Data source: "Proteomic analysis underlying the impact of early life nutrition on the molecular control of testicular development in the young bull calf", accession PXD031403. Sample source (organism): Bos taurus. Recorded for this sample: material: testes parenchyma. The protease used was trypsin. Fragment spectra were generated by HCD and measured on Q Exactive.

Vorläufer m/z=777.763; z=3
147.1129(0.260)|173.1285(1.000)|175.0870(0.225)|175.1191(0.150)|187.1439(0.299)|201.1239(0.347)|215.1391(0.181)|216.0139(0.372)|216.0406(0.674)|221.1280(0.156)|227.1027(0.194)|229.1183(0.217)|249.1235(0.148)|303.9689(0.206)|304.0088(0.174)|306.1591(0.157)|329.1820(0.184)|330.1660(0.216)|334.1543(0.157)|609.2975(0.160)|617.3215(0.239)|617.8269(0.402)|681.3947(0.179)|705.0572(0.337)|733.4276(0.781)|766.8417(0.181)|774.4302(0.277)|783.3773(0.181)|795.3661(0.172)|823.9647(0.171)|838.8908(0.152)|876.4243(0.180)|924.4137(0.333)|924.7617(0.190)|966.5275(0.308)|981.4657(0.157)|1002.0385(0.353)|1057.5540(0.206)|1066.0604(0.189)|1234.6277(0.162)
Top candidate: SIQADGLVWGSSK(+57.02)LVPVGYGIK
Match confidence: doubtful, 35%
Other possibilities: something unlisted, leaning, 65%
What each peak is: y1 147.11, a2 173.13, b2 201.12, b3 329.18, y13 2+ 681.39, y7 733.43, y14 2+ 774.43, y15 2+ 823.96, y18 2+ 966.53, y19 2+ 1002.04, y20-NH3 2+ 1057.55, y20 2+ 1066.06